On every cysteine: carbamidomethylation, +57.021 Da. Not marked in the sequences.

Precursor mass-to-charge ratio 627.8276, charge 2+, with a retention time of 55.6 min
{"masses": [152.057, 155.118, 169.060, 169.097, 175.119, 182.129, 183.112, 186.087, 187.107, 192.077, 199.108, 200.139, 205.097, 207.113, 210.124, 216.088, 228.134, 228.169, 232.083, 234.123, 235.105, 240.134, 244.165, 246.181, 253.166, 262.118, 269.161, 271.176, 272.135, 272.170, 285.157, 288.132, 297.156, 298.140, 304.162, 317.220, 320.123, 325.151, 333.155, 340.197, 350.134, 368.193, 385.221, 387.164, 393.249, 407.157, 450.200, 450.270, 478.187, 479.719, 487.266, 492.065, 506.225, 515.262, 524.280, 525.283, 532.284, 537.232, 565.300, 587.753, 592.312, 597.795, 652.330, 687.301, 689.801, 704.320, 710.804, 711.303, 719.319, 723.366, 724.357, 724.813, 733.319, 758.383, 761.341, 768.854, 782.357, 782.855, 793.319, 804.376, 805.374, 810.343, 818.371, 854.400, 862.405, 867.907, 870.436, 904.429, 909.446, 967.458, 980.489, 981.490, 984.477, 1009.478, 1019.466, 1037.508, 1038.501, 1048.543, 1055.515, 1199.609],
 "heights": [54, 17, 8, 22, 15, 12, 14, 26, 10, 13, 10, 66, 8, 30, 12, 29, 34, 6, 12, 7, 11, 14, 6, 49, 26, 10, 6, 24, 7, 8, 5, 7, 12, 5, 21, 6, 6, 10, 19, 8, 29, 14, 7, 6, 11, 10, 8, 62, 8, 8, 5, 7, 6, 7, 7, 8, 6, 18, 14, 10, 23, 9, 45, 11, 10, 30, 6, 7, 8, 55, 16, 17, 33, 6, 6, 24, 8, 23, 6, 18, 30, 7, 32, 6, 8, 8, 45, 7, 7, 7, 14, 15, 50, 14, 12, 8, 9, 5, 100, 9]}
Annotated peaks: y2 +VK at 246.18, y3 +F at 393.25, y4 +G at 450.27, y5 +D at 565.30, y6 +S at 652.33, y7 +A at 723.37, y8 +F at 870.44, y9 +N at 984.48, y10 +A at 1055.52, y11^2+ +K at 592.31, b2 +AK at 200.14, b3 +A at 271.18, b4 +N at 385.22, b5 +F at 532.28, b9 at 862.41, b10 +F at 1009.48, y2-18 at 228.17, y9-17 at 967.46, y10-18 at 1037.51, b2-18 at 182.13, b2-17 at 183.11, b3-18 at 253.17, b4-17 at 368.19, b5-17 at 515.26, int. AN at 186.09, int. GF at 205.10, int. NF-28 at 234.12, int. NF at 262.12, int. DGF at 320.12, int. ANF at 333.16, int. SDGF at 407.16
Ranking:
1) AKANFASDGFVK (prob. 0.99)
Modified residues: none
Chemical formula: C57H87N15O17
Calculated monoisotopic mass: 1253.6404 Da
Share of listed intensity explained: 45%
From protein: Dihydrolipoyl dehydrogenase (lpdA, Q5LXD1)
Position in protein: 383-394
Taxon: Ruegeria pomeroyi

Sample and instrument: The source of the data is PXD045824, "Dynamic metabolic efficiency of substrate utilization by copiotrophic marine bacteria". Species in the dataset: Alteromonas macleodii and Ruegeria pomeroyi DSS-3. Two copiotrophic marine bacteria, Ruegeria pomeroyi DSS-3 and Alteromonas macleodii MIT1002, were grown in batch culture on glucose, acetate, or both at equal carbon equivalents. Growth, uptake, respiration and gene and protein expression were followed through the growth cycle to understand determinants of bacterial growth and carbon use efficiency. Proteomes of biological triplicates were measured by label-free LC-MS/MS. Conditions of this sample: strain: DSS-3; material: cells; medium: glucose + acetate. For digestion, trypsin was used. The data come from Orbitrap Fusion.